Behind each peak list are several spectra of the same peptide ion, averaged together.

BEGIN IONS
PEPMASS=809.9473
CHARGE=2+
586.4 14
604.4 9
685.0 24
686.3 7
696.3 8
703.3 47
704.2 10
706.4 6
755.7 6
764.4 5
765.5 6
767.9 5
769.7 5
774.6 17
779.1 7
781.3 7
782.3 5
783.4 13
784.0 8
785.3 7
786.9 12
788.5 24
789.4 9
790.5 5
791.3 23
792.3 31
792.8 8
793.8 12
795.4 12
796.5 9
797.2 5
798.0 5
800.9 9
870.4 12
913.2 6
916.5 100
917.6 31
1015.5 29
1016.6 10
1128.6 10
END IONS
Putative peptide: EFTLLVPIATIGC[Carbamidomethyl]GK (90%)
Mods: carbamidomethylation on C13; Intensity explained: 48%; Bond coverage: 4 of 14; Taxon: Schizosaccharomyces pombe; Residues whose order the peaks leave open: E1-L4, P7-I8, A9-K15
Peak identities:
- y7, 706.4
- y9 +PI, 916.5
- y10 +V, 1015.5
- y11 +L, 1128.6
- b5, 604.4
- b6 +V, 703.3
- b5-H2O, 586.4
- precursor-H2O 2+, 800.9
- b6 isotope, 704.2
- y9 isotope, 917.6
- y10 isotope, 1016.6

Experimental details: The sample is from Schizosaccharomyces pombe. The data were collected using CID fragmentation. The fragment scans are low resolution (about ±0.5 m/z).